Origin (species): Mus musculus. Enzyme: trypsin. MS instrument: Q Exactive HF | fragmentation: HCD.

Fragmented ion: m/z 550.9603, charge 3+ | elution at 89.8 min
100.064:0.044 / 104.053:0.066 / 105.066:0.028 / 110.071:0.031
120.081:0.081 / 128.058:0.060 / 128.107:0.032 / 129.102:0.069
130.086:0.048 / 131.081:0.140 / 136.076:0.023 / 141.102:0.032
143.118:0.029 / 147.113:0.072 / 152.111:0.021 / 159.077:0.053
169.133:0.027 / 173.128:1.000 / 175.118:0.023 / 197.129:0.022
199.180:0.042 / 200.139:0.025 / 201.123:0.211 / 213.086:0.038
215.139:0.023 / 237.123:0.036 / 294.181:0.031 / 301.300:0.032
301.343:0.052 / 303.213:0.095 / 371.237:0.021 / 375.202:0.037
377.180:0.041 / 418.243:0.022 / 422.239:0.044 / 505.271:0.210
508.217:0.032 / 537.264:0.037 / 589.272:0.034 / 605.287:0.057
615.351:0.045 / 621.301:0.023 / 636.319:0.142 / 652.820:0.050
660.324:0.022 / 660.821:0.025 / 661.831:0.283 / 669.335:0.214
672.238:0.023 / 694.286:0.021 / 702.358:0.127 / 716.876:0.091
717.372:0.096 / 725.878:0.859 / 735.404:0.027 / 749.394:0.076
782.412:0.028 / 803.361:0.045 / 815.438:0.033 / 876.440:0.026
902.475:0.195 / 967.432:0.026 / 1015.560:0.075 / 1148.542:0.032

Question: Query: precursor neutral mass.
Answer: 1649.859 Da, where the mass equals 3 times (m/z − 1.00728).

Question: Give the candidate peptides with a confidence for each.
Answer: SIITRICDLMSDRK (confidence 99%)

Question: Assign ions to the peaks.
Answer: 104.053 imm M | 129.102 y1-H2O | 130.086 y1-NH3 | 147.113 y1 | 152.111 y2²⁺ | 173.128 a2 | 197.129 internal IT-H2O | 201.123 b2 | 215.139 internal IT | 303.213 y2 | 371.237 internal ITR | 375.202 y6²⁺ | 418.243 y3 | 505.271 y4 | 636.319 y5 | 660.324 y11-H2O²⁺ | 660.821 y11-NH3²⁺ | 669.335 y11²⁺ | 716.876 y12-H2O²⁺ | 717.372 y12-H2O²⁺ M+1 | 725.878 y12²⁺ | 749.394 y6 | 902.475 b8 | 967.432 y8 | 1015.560 b9

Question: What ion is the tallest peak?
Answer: The signal at m/z 173.128 corresponds to a2, namely the first 2 residues (SI), charge 1+, minus CO.